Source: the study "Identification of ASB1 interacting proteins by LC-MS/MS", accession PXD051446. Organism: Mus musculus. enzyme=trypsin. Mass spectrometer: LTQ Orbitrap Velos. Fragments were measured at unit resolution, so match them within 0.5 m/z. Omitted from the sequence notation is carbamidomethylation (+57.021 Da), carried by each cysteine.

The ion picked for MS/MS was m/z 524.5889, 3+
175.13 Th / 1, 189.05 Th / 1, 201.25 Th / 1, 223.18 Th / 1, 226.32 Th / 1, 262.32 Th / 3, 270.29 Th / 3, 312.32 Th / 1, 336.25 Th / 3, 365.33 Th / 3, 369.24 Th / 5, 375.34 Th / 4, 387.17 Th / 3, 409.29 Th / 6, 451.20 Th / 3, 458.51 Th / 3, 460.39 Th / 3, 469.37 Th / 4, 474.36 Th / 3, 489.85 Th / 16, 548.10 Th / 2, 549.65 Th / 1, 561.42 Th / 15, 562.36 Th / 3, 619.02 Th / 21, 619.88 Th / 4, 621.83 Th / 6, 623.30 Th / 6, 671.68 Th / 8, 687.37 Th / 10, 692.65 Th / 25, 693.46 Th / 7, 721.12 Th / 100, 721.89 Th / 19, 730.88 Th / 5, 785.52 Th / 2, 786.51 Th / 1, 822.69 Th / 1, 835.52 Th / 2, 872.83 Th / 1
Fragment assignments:
262.32	y2+ +SR
409.29	y3+ +F
623.30	y5+ +DV
469.37	y8++ +DKA
561.42	y10++ +AI
619.02	y11++ +D
692.65	y12++ +F
721.12	y13++ +G
336.25	b3+ +MGF
451.20	b4+ +D
460.39	y8-H2O++
Plausible peptides:
* MGFDAIDKADVFSR (prob. 99%)
Modified residues: none
Elemental formula: C69H106N18O22S
Calculated monoisotopic mass: 1570.7450 Da
Precursor mass error: -0.1 ppm
Share of listed intensity explained: 61%
Cleavages seen: 8 of 13
Observed mass: 1570.745 Da
Order taken from the database: A5-I6, D7-A9, D10-V11, S13-R14